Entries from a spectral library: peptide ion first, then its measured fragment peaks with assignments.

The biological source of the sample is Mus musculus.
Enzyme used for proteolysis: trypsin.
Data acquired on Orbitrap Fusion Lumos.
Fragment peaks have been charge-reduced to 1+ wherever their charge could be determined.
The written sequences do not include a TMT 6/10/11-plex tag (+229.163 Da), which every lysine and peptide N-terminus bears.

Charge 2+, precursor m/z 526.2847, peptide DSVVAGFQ
mz[84.044] = 112 "Q-NH3 immonium"
mz[86.096] = 25
mz[101.071] = 26 "Q immonium"
mz[102.055] = 19
mz[110.071] = 17
mz[120.081] = 590 "F immonium"
mz[136.076] = 31
mz[147.077] = 670 "y1"
mz[165.102] = 11
mz[177.102] = 61 "internal GF-CO"
mz[178.291] = 77
mz[205.097] = 14 "internal GF"
mz[230.170] = 50 "intact tag"
mz[276.135] = 21 "y2-H2O"
mz[277.119] = 31 "y2-NH3"
mz[294.145] = 117 "y2"
mz[315.687] = 19
mz[345.198] = 60 "b1"
mz[351.167] = 11 "y3"
mz[351.207] = 17
mz[376.277] = 38
mz[404.235] = 29 "a2"
mz[413.289] = 44
mz[432.230] = 175 "b2"
mz[491.303] = 19
mz[501.287] = 19
mz[503.304] = 152 "a3"
mz[513.288] = 30 "b3-H2O"
mz[529.318] = 19
mz[531.299] = 535 "b3"
mz[602.373] = 72 "a4"
mz[630.367] = 650 "b4"
mz[673.411] = 36 "a5"
mz[692.382] = 17
mz[701.405] = 452 "b5"
mz[730.432] = 19 "a6"
mz[731.398] = 17
mz[732.400] = 18
mz[758.427] = 1000 "b6"
mz[877.501] = 174 "a7"
mz[888.488] = 14
mz[905.496] = 119 "b7"
Confidence in the match: 99%